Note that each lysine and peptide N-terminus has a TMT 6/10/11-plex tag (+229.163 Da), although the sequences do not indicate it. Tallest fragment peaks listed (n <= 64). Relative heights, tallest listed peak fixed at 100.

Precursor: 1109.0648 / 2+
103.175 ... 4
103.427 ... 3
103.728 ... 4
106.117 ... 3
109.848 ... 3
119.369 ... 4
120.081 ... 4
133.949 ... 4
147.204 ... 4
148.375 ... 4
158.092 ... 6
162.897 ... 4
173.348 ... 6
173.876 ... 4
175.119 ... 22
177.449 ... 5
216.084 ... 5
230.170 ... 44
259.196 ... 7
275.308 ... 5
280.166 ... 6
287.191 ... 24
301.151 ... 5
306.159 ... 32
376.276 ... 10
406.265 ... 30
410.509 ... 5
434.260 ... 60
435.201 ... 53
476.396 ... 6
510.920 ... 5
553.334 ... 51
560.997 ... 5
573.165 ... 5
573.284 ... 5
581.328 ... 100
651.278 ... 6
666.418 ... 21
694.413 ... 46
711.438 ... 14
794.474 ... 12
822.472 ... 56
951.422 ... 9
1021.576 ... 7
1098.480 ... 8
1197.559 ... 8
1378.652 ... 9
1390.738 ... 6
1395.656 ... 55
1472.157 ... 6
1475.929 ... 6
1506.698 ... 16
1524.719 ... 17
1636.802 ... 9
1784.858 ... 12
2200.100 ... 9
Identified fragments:
120.081 immonium F
158.092 y1-17
175.119 y1
230.170 intact tag
259.196 a1
287.191 b1
301.151 internal SNV
306.159 y2
406.265 a2
434.260 b2
435.201 y3
553.334 a3
581.328 b3
651.278 y5
666.418 a4
694.413 b4
794.474 a5
822.472 b5
951.422 y8
1098.480 y9
1197.559 y10
1395.656 y12
1506.698 y13-17
1636.802 y14
Interpretation: GFFIQPTVFSNVTDEMR
Certainty: 99%
Modifications: only the fixed ones
Precursor error: +0.5 ppm
Intensity explained: 78%
Cleavages seen: 12 of 16
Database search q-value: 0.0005
Source protein: aldehyde dehydrogenase (NAD(+)) (ALDH1A1, A0A8C0RUB5)
Observed mass: 2216.115 Da

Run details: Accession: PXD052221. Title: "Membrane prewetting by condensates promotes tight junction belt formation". Material from Canis lupus familiaris was analysed. Experimental condition: strain: MDCK-II. The sample was digested using trypsin. Instrument | Orbitrap Fusion Lumos.